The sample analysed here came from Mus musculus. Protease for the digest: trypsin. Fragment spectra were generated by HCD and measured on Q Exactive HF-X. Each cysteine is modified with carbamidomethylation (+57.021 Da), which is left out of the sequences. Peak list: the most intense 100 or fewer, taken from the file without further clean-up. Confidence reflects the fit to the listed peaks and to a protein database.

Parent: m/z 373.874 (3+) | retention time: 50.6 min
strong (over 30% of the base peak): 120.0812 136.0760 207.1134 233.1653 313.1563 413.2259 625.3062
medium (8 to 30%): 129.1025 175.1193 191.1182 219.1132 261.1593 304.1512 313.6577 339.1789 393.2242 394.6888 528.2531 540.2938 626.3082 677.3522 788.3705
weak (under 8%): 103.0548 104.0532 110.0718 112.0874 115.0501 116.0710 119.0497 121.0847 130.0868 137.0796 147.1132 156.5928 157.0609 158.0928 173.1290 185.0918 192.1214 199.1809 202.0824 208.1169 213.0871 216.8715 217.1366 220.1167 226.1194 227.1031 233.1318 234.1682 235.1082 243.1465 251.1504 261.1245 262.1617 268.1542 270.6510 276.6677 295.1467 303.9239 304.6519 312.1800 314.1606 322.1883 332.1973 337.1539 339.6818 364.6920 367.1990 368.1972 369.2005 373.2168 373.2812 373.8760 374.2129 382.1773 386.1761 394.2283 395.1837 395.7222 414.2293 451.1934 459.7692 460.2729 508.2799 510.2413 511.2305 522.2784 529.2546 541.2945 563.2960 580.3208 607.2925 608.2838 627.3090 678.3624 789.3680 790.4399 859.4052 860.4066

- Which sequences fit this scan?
  - SNKLHFAFR | secure

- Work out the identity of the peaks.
  Imm-F = 120.0812, y1 = 175.1193, y4 = 540.2938, y3 = 393.2242, y5 = 677.3522, y5++ = 339.1789, Imm-F isotope = 121.0847, Imm-H = 110.0718, y7++ = 459.7692, y2 = 322.1883, y4 isotope = 541.2945, y6 = 790.4399, prec+++ = 373.8760, prec-NH3+++ = 368.1972, y3 isotope = 394.2283, y5++ isotope = 339.6818, b2 = 202.0824, y7++ isotope = 460.2729, y1-NH3 = 158.0928, b5 = 580.3208, y6++ = 395.7222, Imm-R-NH3 = 112.0874, y8-NH3++ = 508.2799, y4++ = 270.6510, b5-NH3 = 563.2960
Likely interfering peptide: LFAYPDTHR [z=3] - b2 = 261.1593, y2 = 312.1800, b3 = 332.1973, y3 = 413.2259, y4 = 528.2531, y5 = 625.3062, y6 = 788.3705, y7 = 859.4052